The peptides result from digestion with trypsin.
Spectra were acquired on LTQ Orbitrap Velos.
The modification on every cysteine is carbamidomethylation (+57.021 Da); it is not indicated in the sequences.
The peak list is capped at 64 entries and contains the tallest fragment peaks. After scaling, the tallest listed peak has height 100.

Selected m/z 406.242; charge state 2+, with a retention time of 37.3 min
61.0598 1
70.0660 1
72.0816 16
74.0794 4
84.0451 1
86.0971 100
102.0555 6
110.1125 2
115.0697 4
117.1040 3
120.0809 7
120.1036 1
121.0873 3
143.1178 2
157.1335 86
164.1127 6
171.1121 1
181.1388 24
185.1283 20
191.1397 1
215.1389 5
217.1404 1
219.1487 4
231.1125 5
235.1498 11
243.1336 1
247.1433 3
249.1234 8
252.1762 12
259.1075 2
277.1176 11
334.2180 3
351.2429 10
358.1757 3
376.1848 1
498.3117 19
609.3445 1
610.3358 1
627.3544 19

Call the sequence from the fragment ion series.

With a charge of 2+, the precursor at m/z 406.242 amounts to 810.469 Da as a neutral molecule.

For the y series, read from the C-terminus and start from water plus a proton (19.018):
y1 181.1388: +162.1210 = R(+6.02)
y2 252.1762: +71.0374 = A
y3 351.2429: +99.0667 = V
y4 498.3117: +147.0688 = F
y5 627.3544: +129.0427 = E
From: last y ion; to: whole peptide (MH+); difference: 184.12 = maybe A + L/I; order not shown

Result: [184.12]EFVAR(+6), incomplete where a mass is shown.

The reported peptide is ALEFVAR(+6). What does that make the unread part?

184.12: AL, 184.121 by calculation
The whole peptide comes to 810.470 Da, against 810.469 measured.

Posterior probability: 99%
Annotation: 72.0816 [immonium V] | 84.0451 [immonium E-H2O] | 86.0971 [immonium L/I] | 102.0555 [immonium E] | 120.0809 [immonium F] | 143.1178 [int VA-CO] | 157.1335 [a2] | 164.1127 [y1-NH3] | 171.1121 [int VA] | 181.1388 [y1] | 185.1283 [b2] | 215.1389 [int LE-CO] | 219.1487 [int FV-CO] | 235.1498 [y2-NH3] | 243.1336 [int LE] | 247.1433 [int FV] | 249.1234 [int EF-CO] | 252.1762 [y2] | 259.1075 [int EF-H2O] | 277.1176 [int EF] | 334.2180 [y3-NH3] | 351.2429 [y3] | 358.1757 [int EFV-H2O] | 376.1848 [int EFV] | 498.3117 [y4] | 609.3445 [y5-H2O] | 627.3544 [y5]